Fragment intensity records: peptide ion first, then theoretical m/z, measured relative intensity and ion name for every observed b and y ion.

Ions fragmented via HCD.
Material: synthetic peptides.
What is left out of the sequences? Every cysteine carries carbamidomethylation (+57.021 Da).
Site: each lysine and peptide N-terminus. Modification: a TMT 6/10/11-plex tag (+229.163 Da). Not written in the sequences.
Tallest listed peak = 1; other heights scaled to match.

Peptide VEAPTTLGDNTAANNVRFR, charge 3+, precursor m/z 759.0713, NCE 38
<peaks>
    175.119  0.38 y1
    289.182  0.03 y4 2+
    322.187  0.15 y2
    329.239  0.32 b1
    346.204  0.04 y5 2+
    403.225  0.03 y6 2+
    438.744  0.05 y7 2+
    458.281  0.59 b2
    474.262  0.09 y8 2+
    478.288  0.03 y3
    524.786  0.09 y9 2+
    529.318  0.75 b3
    577.357  0.03 y4
    581.807  1.00 y10 2+
    626.371  0.03 b4
    639.321  0.05 y11 2+
    667.832  0.06 y12 2+
    691.400  0.03 y5
    724.374  0.07 y13 2+
    727.419  0.28 b5
    774.898  0.03 y14 2+
    805.443  0.05 y6
    825.421  0.03 y15 2+
    828.466  0.37 b6
    873.948  0.21 y16 2+
    876.480  0.07 y7
    909.466  0.18 y17 2+
    941.551  0.13 b7
    947.517  0.08 y8
    973.988  0.15 y18 2+
    977.513  0.05 b17 2+
    998.572  0.06 b8
    1048.565  0.03 y9
    1051.047  0.10 b18 2+
    1113.599  0.18 b9
    1162.608  0.06 y10
    1334.656  0.05 y12
</peaks>

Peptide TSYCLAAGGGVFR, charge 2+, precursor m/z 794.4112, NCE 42
<peaks>
    175.119  1.00 y1
    322.187  0.17 y2
    331.218  0.63 b1
    418.250  0.55 b2
    421.256  0.05 y3
    478.277  0.09 y4
    535.299  0.13 y5
    581.313  0.39 b3
    592.320  0.21 y6
    663.357  0.21 y7
    734.394  0.27 y8
    741.344  0.81 b4
    847.478  0.20 y9
    854.428  0.44 b5
    925.465  0.38 b6
    996.502  0.12 b7
    1007.509  0.17 y10
    1053.524  0.07 b8
    1110.545  0.09 b9
    1167.567  0.16 b10
    1170.572  0.11 y11
    1257.604  0.16 y12
</peaks>

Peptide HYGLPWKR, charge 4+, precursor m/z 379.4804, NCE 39
<peaks>
    175.119  0.31 y1
    184.118  0.22 b1 2+
    265.650  0.12 b2 2+
    266.692  0.06 y2 2+
    272.508  0.05 y4 3+
    294.161  0.27 b3 2+
    359.732  0.22 y3 2+
    367.229  1.00 b1
    408.258  0.92 y4 2+
    464.800  0.06 y5 2+
    493.311  0.27 y6 2+
    530.292  0.08 b2
    574.843  0.06 y7 2+
    587.314  0.20 b3
    700.398  0.02 b4
    815.509  0.02 y4
</peaks>

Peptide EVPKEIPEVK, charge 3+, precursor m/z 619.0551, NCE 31
<peaks>
    351.223  0.08 y4 2+
    359.213  0.13 b1
    376.276  0.10 y1
    456.800  0.04 b4 2+
    458.281  0.18 b2
    475.344  0.15 y2
    521.321  0.53 b5 2+
    577.863  1.00 b6 2+
    604.387  0.05 y3
    626.389  0.02 b7 2+
    690.911  0.16 b8 2+
    699.442  0.38 y8 2+
    701.440  0.74 y4
    740.445  0.07 b9 2+
    748.976  0.13 y9 2+
    814.524  0.13 y5
    943.566  0.03 y6
    1041.635  0.04 b5
    1154.719  0.06 b6
</peaks>